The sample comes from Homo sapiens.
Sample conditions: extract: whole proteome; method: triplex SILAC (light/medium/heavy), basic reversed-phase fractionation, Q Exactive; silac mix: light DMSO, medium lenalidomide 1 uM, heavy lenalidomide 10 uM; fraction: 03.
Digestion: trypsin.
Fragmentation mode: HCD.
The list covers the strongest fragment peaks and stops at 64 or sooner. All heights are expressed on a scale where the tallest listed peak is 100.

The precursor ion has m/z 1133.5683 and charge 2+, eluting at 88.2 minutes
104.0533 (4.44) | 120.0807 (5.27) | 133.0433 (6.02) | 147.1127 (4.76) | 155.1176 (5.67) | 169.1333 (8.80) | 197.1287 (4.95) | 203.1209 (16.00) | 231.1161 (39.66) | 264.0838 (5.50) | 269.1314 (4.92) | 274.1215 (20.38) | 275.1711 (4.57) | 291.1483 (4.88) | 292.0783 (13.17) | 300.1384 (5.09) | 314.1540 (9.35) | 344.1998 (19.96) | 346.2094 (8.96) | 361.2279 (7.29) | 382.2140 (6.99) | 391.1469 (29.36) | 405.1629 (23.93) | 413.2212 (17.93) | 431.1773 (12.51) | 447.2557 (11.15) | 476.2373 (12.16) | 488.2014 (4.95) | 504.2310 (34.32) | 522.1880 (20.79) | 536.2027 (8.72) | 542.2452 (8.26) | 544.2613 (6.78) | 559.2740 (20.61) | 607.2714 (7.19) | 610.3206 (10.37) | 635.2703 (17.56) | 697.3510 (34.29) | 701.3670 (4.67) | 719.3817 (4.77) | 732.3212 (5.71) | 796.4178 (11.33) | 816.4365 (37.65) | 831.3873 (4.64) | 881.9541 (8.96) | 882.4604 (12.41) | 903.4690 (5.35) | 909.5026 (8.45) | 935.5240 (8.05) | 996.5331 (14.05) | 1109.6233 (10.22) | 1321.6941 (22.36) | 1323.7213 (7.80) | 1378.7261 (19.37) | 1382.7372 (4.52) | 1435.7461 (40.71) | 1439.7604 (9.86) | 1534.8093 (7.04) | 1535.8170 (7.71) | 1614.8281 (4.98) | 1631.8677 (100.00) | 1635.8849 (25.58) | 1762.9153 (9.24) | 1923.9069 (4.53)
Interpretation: VMIC[Carbamidomethyl]MPVGGPDLSLVSYTAQK
Match probability: 99%
Mass error: +0.6 ppm
Intensity explained: 73%
Organism: Homo sapiens
Precursor neutral mass: 2265.122 Da
Stretches of unproven order: V1-M2, P10-D11
Ions assigned: 104.0533 [imm(M)] | 133.0433 [imm(C(cam))] | 147.1127 [y1] | 169.1333 [int PV-CO] | 197.1287 [int PV] | 203.1209 [a2] | 231.1161 [b2] | 264.0838 [int C[Carbamidomethyl]M-CO] | 274.1215 [int IC[Carbamidomethyl]] | 275.1711 [y2] | 292.0783 [int C[Carbamidomethyl]M] | 344.1998 [b3] | 346.2094 [y3] | 405.1629 [int MIC[Carbamidomethyl]] | 447.2557 [y4] | 476.2373 [a4] | 488.2014 [int C[Carbamidomethyl]MPV] | 504.2310 [b4] | 536.2027 [int MIC[Carbamidomethyl]M] | 607.2714 [a5] | 610.3206 [y5] | 635.2703 [b5] | 697.3510 [y6] | 732.3212 [b6] | 796.4178 [y7] | 816.4365 [y16++] | 831.3873 [b7] | 881.9541 [y17++] | 882.4604 [y17++ isotope] | 909.5026 [y8] | 996.5331 [y9] | 1109.6233 [y10] | 1321.6941 [y12] | 1378.7261 [y13] | 1435.7461 [y14] | 1534.8093 [y15] | 1535.8170 [y15 isotope] | 1614.8281 [y16-NH3] | 1631.8677 [y16] | 1762.9153 [y17]